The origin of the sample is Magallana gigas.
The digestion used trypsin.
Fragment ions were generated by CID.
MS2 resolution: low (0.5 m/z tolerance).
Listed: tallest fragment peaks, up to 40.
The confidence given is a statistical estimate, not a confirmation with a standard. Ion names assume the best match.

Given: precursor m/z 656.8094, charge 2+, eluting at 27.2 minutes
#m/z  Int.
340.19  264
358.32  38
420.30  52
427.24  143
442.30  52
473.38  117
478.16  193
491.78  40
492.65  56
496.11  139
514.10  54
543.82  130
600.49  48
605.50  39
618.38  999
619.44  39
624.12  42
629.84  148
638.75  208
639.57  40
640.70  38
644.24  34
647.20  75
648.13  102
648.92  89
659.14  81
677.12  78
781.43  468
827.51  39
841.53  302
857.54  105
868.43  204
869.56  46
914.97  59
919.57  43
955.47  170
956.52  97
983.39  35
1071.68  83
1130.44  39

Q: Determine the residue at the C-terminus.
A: K = lysine.

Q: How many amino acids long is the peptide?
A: 12 amino acid residues.

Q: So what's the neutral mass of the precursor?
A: Take the m/z, subtract 1.00728, multiply what remains by 2, and you get 1311.604 Da.

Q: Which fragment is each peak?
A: 420.30 (y4), 618.38 (y6), 781.43 (y7), 868.43 (y8), 955.47 (y9), 478.16 (y9++), 543.82 (y10++), 600.49 (y6-H2O), 340.19 (b3-H2O), 427.24 (b4-H2O), 514.10 (b5-H2O), 648.13 (p-H2O++), 619.44 (y6 13C), 869.56 (y8 13C), 956.52 (y9 13C)

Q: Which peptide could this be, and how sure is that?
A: EPMSSYPTSSVK - 0.99